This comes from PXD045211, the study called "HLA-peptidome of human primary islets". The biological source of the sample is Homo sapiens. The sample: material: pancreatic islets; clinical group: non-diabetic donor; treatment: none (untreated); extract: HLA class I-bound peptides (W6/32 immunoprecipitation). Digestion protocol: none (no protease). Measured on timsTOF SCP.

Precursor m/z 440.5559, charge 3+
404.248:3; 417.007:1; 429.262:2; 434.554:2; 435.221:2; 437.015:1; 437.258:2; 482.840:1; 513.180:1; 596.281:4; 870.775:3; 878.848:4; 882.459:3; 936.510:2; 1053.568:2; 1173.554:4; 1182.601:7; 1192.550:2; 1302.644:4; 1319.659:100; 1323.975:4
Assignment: HMDEFKRTQK (prob. 0.90)
Modifications: none
Formula: C56H90N18O17S
Theoretical neutral mass: 1318.6452 Da
Intensity explained: 77%
Organism: Homo sapiens
Neutral mass: 1318.646 Da
Order not shown by the fragments: M2-E4, F5-Q9
Annotation:
y6(2+)	404.248
y9	1182.601
b4	513.180
b9	1173.554
precursor-18(3+)	434.554
precursor	1319.659